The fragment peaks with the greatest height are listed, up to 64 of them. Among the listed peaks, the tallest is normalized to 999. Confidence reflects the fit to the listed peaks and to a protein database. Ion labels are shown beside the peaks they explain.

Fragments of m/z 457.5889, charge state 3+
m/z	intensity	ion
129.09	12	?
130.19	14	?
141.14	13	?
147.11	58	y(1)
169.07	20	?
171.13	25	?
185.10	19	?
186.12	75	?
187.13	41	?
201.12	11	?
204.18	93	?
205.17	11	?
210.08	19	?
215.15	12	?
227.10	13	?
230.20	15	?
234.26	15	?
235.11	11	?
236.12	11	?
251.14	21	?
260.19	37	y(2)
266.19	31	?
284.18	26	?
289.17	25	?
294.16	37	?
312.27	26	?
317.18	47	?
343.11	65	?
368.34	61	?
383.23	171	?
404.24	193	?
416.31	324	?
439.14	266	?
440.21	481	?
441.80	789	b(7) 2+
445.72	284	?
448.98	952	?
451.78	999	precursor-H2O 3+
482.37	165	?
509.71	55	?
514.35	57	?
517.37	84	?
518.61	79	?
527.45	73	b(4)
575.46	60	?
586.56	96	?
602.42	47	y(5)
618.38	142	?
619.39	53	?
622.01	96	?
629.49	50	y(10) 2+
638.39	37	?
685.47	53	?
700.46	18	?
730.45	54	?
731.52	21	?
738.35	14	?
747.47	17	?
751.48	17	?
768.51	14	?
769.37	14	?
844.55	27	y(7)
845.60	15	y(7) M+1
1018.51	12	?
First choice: ILNE[Carbamidomethyl]IELDNLK
Match confidence: uncertain
Other contenders: [Carbamidomethyl]-ILNEIELDNLK, outside chance
Precursor neutral mass: 1369.745 Da

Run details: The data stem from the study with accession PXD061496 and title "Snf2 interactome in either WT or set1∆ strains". The sample under study is from Saccharomyces cerevisiae. Conditions of this sample: material: Snf2-GFP affinity purification; extract: GFP nanobody pull-down, in-gel trypsin digest. Digest: trypsin. Source instrument: Orbitrap Fusion. Expect fragment mass errors of up to 0.5 m/z.